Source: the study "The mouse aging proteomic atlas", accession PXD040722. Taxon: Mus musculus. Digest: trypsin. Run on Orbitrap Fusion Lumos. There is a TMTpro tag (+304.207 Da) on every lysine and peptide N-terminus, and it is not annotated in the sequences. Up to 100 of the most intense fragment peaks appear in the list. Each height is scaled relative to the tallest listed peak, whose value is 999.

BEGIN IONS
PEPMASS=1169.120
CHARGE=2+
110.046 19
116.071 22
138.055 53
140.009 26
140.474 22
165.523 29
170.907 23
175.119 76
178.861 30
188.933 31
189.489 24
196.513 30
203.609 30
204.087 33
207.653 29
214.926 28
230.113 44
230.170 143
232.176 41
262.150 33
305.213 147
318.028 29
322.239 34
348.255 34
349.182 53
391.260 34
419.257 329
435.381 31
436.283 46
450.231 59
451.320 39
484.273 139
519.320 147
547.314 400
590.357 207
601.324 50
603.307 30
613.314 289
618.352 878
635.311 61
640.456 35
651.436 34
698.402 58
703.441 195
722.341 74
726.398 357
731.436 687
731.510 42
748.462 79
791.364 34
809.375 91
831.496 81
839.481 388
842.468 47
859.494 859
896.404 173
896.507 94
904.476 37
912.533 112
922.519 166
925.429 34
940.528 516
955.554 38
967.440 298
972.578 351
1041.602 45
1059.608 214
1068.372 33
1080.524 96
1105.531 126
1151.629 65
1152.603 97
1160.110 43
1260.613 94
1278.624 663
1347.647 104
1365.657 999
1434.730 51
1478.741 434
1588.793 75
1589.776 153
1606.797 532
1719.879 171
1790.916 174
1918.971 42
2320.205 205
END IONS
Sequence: NQAIQISPTIASSSGQTSSR (confidence 99%)
PTMs: only the fixed ones
Monoisotopic mass: 2336.2257 Da
Precursor neutral mass: 2336.225 Da
Residues the ladder does not order: P8-T9, G15-Q16
Assignments:
175.119 y(1)
230.113 QT internal
262.150 y(2)
305.213 tag ion
349.182 y(3)
391.260 a(1)
419.257 b(1)
450.231 y(4)
519.320 a(2)
547.314 b(2)
590.357 a(3)
601.324 b(3)-NH3
618.352 b(3)
635.311 y(6)
703.441 a(4)
722.341 y(7)
731.436 b(4)
791.364 y(8)-H2O
809.375 y(8)
831.496 a(5)
842.468 b(5)-NH3
859.494 b(5)
896.404 y(9)
955.554 b(6)-NH3
967.440 y(10)
972.578 b(6)
1041.602 b(7)-H2O
1059.608 b(7)
1080.524 y(11)
1160.110 parent-H2O++
1260.613 y(13)-H2O
1278.624 y(13)
1347.647 y(14)-H2O
1365.657 y(14)
1478.741 y(15)
1588.793 y(16)-H2O
1589.776 y(16)-NH3
1606.797 y(16)
1719.879 y(17)
1790.916 y(18)
1918.971 y(19)